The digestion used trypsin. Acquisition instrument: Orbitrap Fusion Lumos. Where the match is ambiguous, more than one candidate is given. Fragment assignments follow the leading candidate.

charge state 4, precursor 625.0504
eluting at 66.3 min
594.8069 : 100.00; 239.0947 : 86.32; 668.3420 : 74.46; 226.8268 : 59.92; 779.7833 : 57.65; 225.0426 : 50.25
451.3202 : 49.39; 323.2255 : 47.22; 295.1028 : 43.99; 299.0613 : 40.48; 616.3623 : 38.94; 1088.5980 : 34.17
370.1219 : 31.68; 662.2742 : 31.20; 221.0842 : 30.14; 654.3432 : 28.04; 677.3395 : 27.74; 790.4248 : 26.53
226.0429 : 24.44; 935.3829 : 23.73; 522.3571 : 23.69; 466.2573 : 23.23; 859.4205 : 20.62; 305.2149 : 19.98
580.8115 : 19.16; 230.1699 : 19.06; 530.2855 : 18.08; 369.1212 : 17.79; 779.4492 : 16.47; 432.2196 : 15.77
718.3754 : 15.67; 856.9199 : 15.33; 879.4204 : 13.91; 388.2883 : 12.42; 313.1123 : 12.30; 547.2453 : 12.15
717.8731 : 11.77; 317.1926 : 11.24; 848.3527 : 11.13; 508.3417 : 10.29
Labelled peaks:
305.21	tag ion
317.19	y3
432.22	y4
466.26	b5^2
530.29	b7^2
547.25	y5
594.81	b8^2
662.27	y6
668.34	b9^2
717.87	b10^2
718.38	b10^2 13C
848.35	y7
935.38	y8
Call: [TMTpro]-RAHFDAGEFVQSWDDDAAR (prob. 99%)
Modifications: a TMTpro tag on the N-terminus; Monoisotopic mass: 2496.1743 Da; Error: -0.7 ppm; Bonds covered: 11 of 18; Residues the ladder does not order: R1-D5, A6-G7, A17-R19